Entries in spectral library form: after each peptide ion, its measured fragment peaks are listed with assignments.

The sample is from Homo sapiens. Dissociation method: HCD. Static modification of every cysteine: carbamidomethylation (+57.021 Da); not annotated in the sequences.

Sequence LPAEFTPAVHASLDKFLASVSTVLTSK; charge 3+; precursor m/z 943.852
[110.0714]=44 imm(H)
[120.0808]=52 imm(F)
[129.1022]=51 y1-H2O
[130.0860]=14 y1-NH3
[136.0756]=13
[141.1019]=54 internal PA-CO
[147.1125]=23 y1
[169.0968]=84 internal PA
[183.1488]=57 a2
[185.1642]=8 internal VL-CO
[187.1078]=10 internal SV
[199.1804]=15
[201.0860]=10 internal AE
[201.1230]=12 internal SL
[209.1043]=13 internal HA
[211.1437]=51 b2
[213.1592]=8 internal VL
[216.1341]=9 y2-H2O
[227.1750]=10
[233.1638]=9 internal FL-CO
[234.1442]=32 y2
[249.1225]=13 internal FT
[261.1591]=10 internal FL
[268.1649]=10 internal PAV
[270.1444]=23 internal TPA
[277.1181]=10 internal EF
[282.1800]=27 b3
[298.1388]=100 internal PAE
[335.1916]=44 y3
[348.1548]=8 internal AEF
[383.2277]=14 a4
[405.2220]=8 internal PAVH
[411.2222]=33 b4
[417.2124]=16 internal FTPA
[430.2650]=9 y4-H2O
[445.2061]=36 internal PAEF
[448.2750]=45 y4
[476.2578]=15 internal PAVHA
[524.2471]=8
[528.2402]=23
[530.2990]=13 a5
[546.2565]=23 internal PAEFT
[547.3412]=10 y5
[558.2944]=10 b5
[641.3226]=9 b6-H2O
[648.3863]=8 y6
[659.3378]=10 b6
[735.4220]=26 y7
[791.4005]=13
[834.4953]=9 y8
[919.4989]=11 b17^2
[921.5187]=25 y9
[952.5339]=10 y18^2
[992.5568]=31 y10
[1048.5557]=11
[1086.1060]=26 y21^2
[1105.6445]=19 y11
[1137.1274]=11
[1179.6444]=9
[1210.6559]=9
[1252.7119]=17 y12
[1310.7123]=9
[1311.1938]=8
[1380.8104]=10 y13
Chance of being right: 0.99

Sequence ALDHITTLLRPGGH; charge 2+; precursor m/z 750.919
[110.0718]=27 imm(H)
[136.0872]=7
[156.0772]=10 y1
[157.1339]=4 a2
[164.0822]=7
[178.1343]=4
[207.0875]=3
[223.1557]=14 internal HI-CO
[225.0986]=12 internal DH-CO
[230.1141]=3
[235.0830]=4
[236.0664]=4
[247.1117]=7
[249.1716]=4
[251.1507]=12 internal HI
[253.0935]=24 internal DH
[270.1211]=3 y3
[275.1060]=3
[277.1662]=4
[348.1680]=4
[349.1626]=4 y4-H2O
[366.1778]=15 internal LDH
[367.1734]=26 y4
[386.2155]=5
[392.1937]=4
[394.1726]=7
[409.2200]=31 a4
[419.2031]=5 b4-H2O
[437.2151]=52 b4
[499.3004]=5
[504.2946]=6
[505.2799]=4
[522.3048]=25 a5
[523.2701]=14 y5
[532.8150]=3 y10^2
[550.3003]=20 b5
[585.3745]=6
[601.3456]=6 y11^2
[612.3825]=5
[633.3382]=3 b6-H2O
[636.3588]=18 y6
[651.3488]=4 b6
[682.3909]=5
[706.3628]=3
[713.4321]=10
[734.3849]=4 b7-H2O
[741.9141]=3 precursor-H2O^2
[742.4152]=3 precursor-H2O^2 iso1
[770.4514]=3
[776.3926]=3
[777.3938]=3
[814.4794]=45
[847.4663]=3 b8-H2O
[850.4910]=23 y8
[865.4793]=3 b8
[907.5129]=5
[924.4626]=3
[927.5638]=13
[933.5286]=5 y9-H2O
[951.5390]=100 y9
[1025.5081]=3
[1046.6093]=3 y10-H2O
[1064.6233]=36 y10
[1134.6678]=5 b10
Chance of being right: 0.99